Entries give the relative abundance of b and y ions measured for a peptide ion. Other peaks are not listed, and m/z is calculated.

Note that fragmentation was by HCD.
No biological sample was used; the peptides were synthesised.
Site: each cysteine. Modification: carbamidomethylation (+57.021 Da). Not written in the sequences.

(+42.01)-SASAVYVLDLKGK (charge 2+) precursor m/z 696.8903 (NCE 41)
	147.113   9 "y1"
	201.087   21 "b2"
	204.134   64 "y2"
	288.119   62 "b3"
	332.229   96 "y3"
	359.156   100 "b4"
	445.313   61 "y4"
	458.225   41 "b5"
	560.340   33 "y5"
	621.288   4 "b6"
	673.424   39 "y6"
	772.493   25 "y7"
	935.556   33 "y8"
	1034.625   10 "y9"
	1105.662   4 "y10"
	1192.694   2 "y11"

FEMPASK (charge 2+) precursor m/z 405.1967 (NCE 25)
	147.113   3 "y1"
	201.621   1 "y4++"
	234.145   13 "y2"
	267.141   2 "y5++"
	277.118   64 "b2"
	305.182   6 "y3"
	402.235   69 "y4"
	408.159   2 "b3"
	533.275   100 "y5"
	662.318   46 "y6"

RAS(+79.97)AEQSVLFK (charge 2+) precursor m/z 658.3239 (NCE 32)
	147.113   60 "y1"
	228.146   21 "b2"
	294.181   100 "y2"
	362.145   3 "b6++"
	405.661   11 "b7++"
	407.265   33 "y3"
	455.195   3 "b8++"
	506.334   7 "y4"
	593.366   7 "y5"
	595.224   10 "b5"
	721.424   4 "y6"
	723.282   18 "b6"
	810.314   25 "b7"
	850.467   3 "y7"
	909.383   29 "b8"
	921.504   14 "y8"
	1022.467   52 "b9"
	1169.535   10 "b10"

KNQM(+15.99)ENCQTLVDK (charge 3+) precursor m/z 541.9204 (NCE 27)
	147.113   22 "y1"
	259.623   3 "b4++"
	262.140   52 "y2"
	288.174   3 "y5++"
	324.145   5 "b5++"
	352.203   2 "y6++"
	361.208   38 "y3"
	371.204   20 "b3"
	381.166   25 "b6++"
	432.218   18 "y7++"
	461.181   35 "b7++"
	474.292   38 "y4"
	489.240   5 "y8++"
	518.239   16 "b4"
	525.211   5 "b8++"
	575.340   100 "y5"
	575.734   12 "b9++"
	627.279   6 "y10++"
	647.282   24 "b5"
	703.398   40 "y6"
	761.325   26 "b6"
	863.429   29 "y7"
	921.355   7 "b7"
	977.472   6 "y8"

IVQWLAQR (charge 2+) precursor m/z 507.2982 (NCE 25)
	175.119   5 "y1"
	213.160   38 "b2"
	244.153   1 "y4++"
	303.178   10 "y2"
	341.218   27 "b3"
	374.215   32 "y3"
	401.222   36 "y6++"
	450.756   9 "y7++"
	487.299   30 "y4"
	527.298   7 "b4"
	640.382   3 "b5"
	673.378   72 "y5"
	711.419   2 "b6"
	801.437   100 "y6"
	900.505   13 "y7"

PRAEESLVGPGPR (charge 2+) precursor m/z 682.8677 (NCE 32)
	175.119   30 "y1"
	254.161   52 "b2"
	272.172   7 "y2"
	325.198   4 "b3"
	426.246   23 "y4"
	454.241   29 "b4"
	483.267   28 "y5"
	547.285   6 "b11++"
	582.336   15 "y6"
	583.283   25 "b5"
	634.341   27 "y12++"
	670.315   8 "b6"
	695.420   12 "y7"
	782.452   49 "y8"
	783.400   27 "b7"
	882.468   42 "b8"
	911.495   41 "y9"
	939.489   40 "b9"
	1040.537   22 "y10"
	1093.564   26 "b11"
	1111.574   100 "y11"

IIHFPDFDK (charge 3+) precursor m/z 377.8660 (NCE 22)
	147.113   12 "y1"
	182.621   1 "b3++"
	205.108   2 "y3++"
	227.175   2 "b2"
	256.155   5 "b4++"
	262.140   9 "y2"
	304.681   1 "b5++"
	311.148   31 "y5++"
	362.195   12 "b6++"
	364.234   35 "b3"
	384.682   6 "y6++"
	409.208   21 "y3"
	453.211   57 "y7++"
	509.753   100 "y8++"
	511.303   8 "b4"
	524.235   10 "y4"
	621.288   22 "y5"
	723.382   2 "b6"
	768.356   23 "y6"

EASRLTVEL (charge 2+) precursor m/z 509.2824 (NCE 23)
	132.102   71 "y1"
	201.087   6 "b2"
	261.145   37 "y2"
	329.680   2 "b6++"
	360.213   10 "y3"
	379.214   5 "b7++"
	443.735   34 "b8++"
	461.261   3 "y4"
	557.304   7 "b5"
	574.345   1 "y5"
	658.352   24 "b6"
	730.446   3 "y6"
	757.420   100 "b7"
	817.478   19 "y7"
	886.463   91 "b8"
	888.515   2 "y8"

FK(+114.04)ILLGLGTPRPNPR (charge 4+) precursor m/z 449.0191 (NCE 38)
	175.119   9 "y1"
	272.172   6 "y2"
	368.714   24 "y6++"
	390.214   11 "b2"
	419.238   5 "y7++"
	447.749   67 "y8++"
	483.267   32 "y4"
	503.298   23 "b3"
	504.291   23 "y9++"
	532.802   100 "y10++"
	589.344   23 "y11++"
	616.382   18 "b4"
	645.886   5 "y12++"
	729.466   1 "b5"
	736.421   2 "y6"
	786.487   6 "b6"